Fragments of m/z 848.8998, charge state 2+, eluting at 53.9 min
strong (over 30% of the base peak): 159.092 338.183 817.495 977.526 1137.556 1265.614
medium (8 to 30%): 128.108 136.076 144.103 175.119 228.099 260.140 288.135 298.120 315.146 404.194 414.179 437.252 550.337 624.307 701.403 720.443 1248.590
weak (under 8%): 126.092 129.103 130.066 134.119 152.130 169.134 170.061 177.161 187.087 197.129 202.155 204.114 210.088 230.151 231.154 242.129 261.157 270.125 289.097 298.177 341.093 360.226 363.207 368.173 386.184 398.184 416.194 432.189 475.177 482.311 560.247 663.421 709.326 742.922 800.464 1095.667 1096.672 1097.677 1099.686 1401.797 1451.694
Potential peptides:
1. GSTWQC[Carbamidomethyl]C[Carbamidomethyl]PGLLVYR, probability 99%
Modifications: carbamidomethylation on C6 and carbamidomethylation on C7
Molecular formula: C74H113N21O21S2
Matched intensity: 75%
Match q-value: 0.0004
Precursor neutral mass: 1695.785 Da
Residues the ladder does not order: G1-T3
What each peak is:
mz,ion
136.076,immonium Y
159.092,immonium W
175.119,y1
228.099,b3-H2O
260.140,int TW-CO
270.125,int TW-H2O
288.135,int TW
289.097,int QC[Carbamidomethyl]
315.146,int WQ
338.183,y2
398.184,int TWQ-H2O
404.194,a4
414.179,b4-H2O
416.194,int TWQ
432.189,b4
437.252,y3
475.177,int WQC[Carbamidomethyl]
550.337,y4
560.247,b5
663.421,y5
720.443,y6
800.464,y7-NH3
817.495,y7
977.526,y8
1137.556,y9
1248.590,y10-NH3
1265.614,y10
1451.694,y11

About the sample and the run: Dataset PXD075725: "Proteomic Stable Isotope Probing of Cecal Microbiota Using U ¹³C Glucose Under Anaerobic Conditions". The sample: organism: mouse cecal microbiota; treatment: 100% U-13C glucose labelling; medium: deoxygenated M9 medium with 0.3 g/L sodium thioglycolate; setting: anaerobic incubation. The protein sample was treated with trypsin for digestion. Instrument: Orbitrap Fusion Lumos, HCD.